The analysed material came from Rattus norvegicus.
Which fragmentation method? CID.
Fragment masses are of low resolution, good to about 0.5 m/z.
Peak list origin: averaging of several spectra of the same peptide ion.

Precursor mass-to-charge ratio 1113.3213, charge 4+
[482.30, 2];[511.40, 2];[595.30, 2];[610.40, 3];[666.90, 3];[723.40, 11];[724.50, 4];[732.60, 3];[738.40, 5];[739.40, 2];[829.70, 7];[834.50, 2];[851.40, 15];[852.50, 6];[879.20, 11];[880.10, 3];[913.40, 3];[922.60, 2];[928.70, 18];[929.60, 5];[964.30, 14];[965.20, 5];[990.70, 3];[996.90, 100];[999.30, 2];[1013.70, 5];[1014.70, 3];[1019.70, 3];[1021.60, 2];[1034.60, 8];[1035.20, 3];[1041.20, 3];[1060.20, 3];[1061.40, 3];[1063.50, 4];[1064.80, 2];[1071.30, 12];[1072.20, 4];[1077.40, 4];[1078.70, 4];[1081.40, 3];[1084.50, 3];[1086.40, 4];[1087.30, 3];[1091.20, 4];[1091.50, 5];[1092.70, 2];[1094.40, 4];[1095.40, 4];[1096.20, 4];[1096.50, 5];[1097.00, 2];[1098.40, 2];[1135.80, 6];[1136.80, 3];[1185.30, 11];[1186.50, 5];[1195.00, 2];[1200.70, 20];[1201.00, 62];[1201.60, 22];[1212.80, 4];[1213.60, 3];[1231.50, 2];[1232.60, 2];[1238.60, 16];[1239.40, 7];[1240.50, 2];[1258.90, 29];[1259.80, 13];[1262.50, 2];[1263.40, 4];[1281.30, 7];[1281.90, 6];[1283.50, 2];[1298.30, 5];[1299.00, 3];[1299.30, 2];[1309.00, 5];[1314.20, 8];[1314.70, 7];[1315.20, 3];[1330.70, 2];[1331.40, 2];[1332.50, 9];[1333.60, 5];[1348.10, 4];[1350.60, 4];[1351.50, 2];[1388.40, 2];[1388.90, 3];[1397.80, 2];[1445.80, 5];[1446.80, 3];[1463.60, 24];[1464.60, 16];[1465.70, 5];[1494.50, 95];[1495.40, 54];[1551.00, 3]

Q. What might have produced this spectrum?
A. LGLQVVQLPADESLPDC[Carbamidomethyl]VFVEDVAVVC[Carbamidomethyl]EETALITRPGAPSR - almost certain

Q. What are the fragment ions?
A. {"879.20": "y16^2", "928.70": "y17^2 +V", "1071.30": "y20^2 +DVA", "1185.30": "y22^2 +VE", "1258.90": "y23^2 +F", "1494.50": "y27^2", "996.90": "y27^3", "1201.00": "y33^3", "1238.60": "y34^3 +L", "1314.20": "y36^3 +VQ", "738.40": "b7", "851.40": "b8 +L", "1263.40": "b12", "1463.60": "b14 +SL", "1332.50": "b13-18", "723.40": "y7-17 or b14-18^2", "964.30": "y26^3 or y18^2", "739.40": "b7 iso1", "852.50": "b8 iso1", "1464.60": "b14 iso1"}

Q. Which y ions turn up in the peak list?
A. y16, y17, y20, y22, y23, y27, y33, y34 and y36.

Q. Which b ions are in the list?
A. b7, b8, b12 and b14.

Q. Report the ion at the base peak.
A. The identity of the m/z 996.90 peak is y27^3: the last 27 residues (PDCVFVEDVAVVCEETALITRPGAPSR), charge 3+.